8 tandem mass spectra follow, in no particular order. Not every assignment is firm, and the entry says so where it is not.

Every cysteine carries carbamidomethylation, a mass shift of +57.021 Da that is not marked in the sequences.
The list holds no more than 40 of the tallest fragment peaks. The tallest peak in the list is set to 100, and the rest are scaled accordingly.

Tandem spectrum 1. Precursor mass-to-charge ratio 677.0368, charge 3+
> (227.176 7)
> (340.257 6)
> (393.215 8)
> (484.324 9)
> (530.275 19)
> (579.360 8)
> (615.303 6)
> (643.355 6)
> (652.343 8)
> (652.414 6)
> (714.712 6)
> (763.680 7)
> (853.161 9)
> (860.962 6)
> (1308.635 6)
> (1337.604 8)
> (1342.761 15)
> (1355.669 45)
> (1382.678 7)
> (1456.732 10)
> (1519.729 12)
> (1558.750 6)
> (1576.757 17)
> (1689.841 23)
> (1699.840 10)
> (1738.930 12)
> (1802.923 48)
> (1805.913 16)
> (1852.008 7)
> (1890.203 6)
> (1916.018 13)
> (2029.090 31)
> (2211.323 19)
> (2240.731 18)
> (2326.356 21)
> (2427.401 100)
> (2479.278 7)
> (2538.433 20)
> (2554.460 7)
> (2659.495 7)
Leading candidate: LILIGHSVGTYMTLHVM[Oxidation]K
How sure: 99%
PTMs: oxidation on M17
Share of listed intensity explained: 38%
Fragment matches:
b2: 227.176
b3: 340.257
y3: 393.215
y4: 530.275
y5-CH4SO: 579.360
y5: 643.355
y12: 1382.678
y13: 1519.729
y14-H2O: 1558.750
y14: 1576.757
y15: 1689.841
y16-CH4SO: 1738.930
y16: 1802.923
y17-CH4SO: 1852.008
y17: 1916.018
precursor: 2029.090

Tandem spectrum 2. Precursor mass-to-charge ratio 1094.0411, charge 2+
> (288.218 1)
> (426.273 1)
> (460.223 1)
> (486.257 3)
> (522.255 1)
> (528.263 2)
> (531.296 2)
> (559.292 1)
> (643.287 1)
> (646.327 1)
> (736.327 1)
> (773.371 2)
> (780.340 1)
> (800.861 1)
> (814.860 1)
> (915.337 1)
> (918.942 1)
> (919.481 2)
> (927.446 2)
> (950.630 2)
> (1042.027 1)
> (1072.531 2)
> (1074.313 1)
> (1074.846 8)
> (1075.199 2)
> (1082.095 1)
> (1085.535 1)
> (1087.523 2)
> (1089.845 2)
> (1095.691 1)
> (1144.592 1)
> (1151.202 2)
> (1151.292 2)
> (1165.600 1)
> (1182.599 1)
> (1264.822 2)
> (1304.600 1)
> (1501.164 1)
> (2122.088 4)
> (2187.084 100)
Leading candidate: M[Oxidation]NVVVSALEASGLGPSHLDM[Oxidation]K
How sure: 60%
Fragment matches:
b4: 460.223
y4: 522.255
a5: 531.296
b5: 559.292
b6: 646.327
precursor-NH3^2+: 1085.535
precursor: 2187.084

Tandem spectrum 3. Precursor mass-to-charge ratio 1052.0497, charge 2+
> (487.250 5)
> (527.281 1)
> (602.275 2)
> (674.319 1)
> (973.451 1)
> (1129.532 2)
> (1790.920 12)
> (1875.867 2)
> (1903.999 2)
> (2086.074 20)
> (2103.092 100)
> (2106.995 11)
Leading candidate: QALPCVAESPAVHVEVLQR
How sure: 60%
Fragment matches:
y16: 1790.920
y17: 1903.999
precursor: 2103.092

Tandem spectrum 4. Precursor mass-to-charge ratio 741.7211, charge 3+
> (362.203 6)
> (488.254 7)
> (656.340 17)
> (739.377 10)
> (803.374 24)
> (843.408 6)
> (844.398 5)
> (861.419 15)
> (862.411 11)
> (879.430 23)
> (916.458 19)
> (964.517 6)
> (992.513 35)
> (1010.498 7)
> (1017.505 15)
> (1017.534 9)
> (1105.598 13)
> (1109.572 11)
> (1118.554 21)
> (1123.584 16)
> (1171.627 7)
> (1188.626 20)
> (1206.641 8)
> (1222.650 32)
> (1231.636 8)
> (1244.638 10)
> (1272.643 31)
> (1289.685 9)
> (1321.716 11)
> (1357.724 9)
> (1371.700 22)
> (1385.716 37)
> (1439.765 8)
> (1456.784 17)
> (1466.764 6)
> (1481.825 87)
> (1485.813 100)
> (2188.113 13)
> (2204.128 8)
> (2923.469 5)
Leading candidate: QLGAHSPSTLLTTLM[Oxidation]FFNTK
How sure: 90%
PTMs: oxidation on M15
Share of listed intensity explained: 36%
Fragment matches:
y3: 362.203
y5: 656.340
y6-CH4SO: 739.377
y6: 803.374
b9-H2O: 861.419
b9-NH3: 862.411
b9: 879.430
y7: 916.458
a10: 964.517
b10: 992.513
y8: 1017.505
b11: 1105.598
y9: 1118.554
b12-H2O: 1188.626
b12: 1206.641
y10: 1231.636
b13-H2O: 1289.685

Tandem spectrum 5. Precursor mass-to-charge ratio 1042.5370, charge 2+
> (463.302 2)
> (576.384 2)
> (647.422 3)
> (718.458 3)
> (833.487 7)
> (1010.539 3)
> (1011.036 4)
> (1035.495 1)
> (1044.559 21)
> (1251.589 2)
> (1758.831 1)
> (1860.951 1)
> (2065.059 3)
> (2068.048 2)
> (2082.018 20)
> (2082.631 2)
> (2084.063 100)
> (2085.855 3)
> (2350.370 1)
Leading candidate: VLLHLAADPYPDVSDLAM[Oxidation]K
How sure: 90%
PTMs: oxidation on M18
Share of listed intensity explained: 70%
Fragment matches:
b4: 463.302
b5: 576.384
b6: 647.422
b7: 718.458
b8: 833.487
precursor-CH4SO^2+: 1010.539
precursor-CH4SO^2+ isotope: 1011.036
y11: 1251.589
y16: 1758.831
precursor: 2084.063

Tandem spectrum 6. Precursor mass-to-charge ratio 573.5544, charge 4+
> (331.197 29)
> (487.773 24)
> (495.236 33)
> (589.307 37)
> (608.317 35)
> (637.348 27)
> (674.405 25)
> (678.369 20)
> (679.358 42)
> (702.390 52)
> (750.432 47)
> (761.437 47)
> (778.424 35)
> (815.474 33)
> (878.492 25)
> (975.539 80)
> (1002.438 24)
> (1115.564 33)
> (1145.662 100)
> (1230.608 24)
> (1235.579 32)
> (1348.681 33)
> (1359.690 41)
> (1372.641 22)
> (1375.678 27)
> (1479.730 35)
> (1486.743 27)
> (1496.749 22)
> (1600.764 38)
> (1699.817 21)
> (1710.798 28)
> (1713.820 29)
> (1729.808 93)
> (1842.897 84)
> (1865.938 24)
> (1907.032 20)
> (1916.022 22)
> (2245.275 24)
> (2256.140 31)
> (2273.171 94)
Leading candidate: QFVHLAVHAENFHSEIVSVK
How sure: 60%
Fragment matches:
b4-NH3: 495.236
b5-NH3: 608.317
y6: 674.405
b6-H2O: 678.369
b6-NH3: 679.358
y7: 761.437
b7-NH3: 778.424
b10-NH3: 1115.564
y12: 1359.690
b12-H2O: 1375.678
y13-NH3: 1479.730
y13: 1496.749
b14-NH3: 1600.764
b15-NH3: 1729.808
b16-NH3: 1842.897

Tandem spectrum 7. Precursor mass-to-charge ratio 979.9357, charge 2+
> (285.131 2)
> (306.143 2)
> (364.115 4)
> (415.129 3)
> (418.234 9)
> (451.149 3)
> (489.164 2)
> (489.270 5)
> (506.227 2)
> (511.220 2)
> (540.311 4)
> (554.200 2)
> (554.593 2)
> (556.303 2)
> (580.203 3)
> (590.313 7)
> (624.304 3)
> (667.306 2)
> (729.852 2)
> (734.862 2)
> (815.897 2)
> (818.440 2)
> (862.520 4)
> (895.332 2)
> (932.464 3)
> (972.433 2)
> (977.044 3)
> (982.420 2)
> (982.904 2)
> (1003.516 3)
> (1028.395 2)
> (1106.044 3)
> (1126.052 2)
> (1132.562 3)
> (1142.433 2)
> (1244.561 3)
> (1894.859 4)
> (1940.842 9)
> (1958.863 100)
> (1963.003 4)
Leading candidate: M[Oxidation]TDSFTEQADQVTADVGK
How sure: 90%
PTMs: oxidation on M1
Share of listed intensity explained: 63%
Fragment matches:
b3: 364.115
y4: 418.234
b4: 451.149
y5: 489.270
b5-H2O: 580.203
y6: 590.313
y9: 932.464
y10: 1003.516
b10: 1142.433
precursor: 1958.863

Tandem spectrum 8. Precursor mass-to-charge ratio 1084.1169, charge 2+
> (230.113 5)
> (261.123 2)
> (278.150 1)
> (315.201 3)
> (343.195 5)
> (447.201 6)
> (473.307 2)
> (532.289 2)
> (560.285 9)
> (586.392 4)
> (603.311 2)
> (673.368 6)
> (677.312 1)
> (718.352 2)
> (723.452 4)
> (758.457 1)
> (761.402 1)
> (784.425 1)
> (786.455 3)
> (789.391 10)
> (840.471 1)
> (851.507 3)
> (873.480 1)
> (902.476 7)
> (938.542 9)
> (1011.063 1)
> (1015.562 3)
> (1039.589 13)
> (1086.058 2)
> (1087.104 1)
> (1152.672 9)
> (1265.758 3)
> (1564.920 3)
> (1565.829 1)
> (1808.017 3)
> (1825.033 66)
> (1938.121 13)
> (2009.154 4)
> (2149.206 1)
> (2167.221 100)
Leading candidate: SAAIPYWLLLTSQHLNVIK
How sure: 99%
PTMs: none
Share of listed intensity explained: 95%
Fragment matches:
b3: 230.113
internal PY: 261.123
a4: 315.201
b4: 343.195
internal PYW: 447.201
y4: 473.307
internal IPYW: 560.285
y5: 586.392
b6: 603.311
internal PYWLL: 673.368
y6: 723.452
a7: 761.402
internal PYWLLL: 786.455
b7: 789.391
y7: 851.507
b8: 902.476
y8: 938.542
b18^2+: 1011.063
b9: 1015.562
y9: 1039.589
y10: 1152.672
y11: 1265.758
y13: 1564.920
y15-NH3: 1808.017
y15: 1825.033
y16: 1938.121
y17: 2009.154
precursor: 2167.221

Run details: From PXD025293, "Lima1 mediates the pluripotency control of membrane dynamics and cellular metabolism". The sample under study is from Mus musculus. Proximity-biotinylated lysates (1 mg) digested with LysC/trypsin; biotinylated peptides enriched with anti-biotin antibody beads; C18 Stage tips; nanoElute C18 90 min gradient; timsTOF Pro positive mode PASEF. Digestion of the proteins employed trypsin. Instrument of acquisition: timsTOF Pro. Processing: isotope clusters collapsed and converted to charge 1; other peaks left as measured.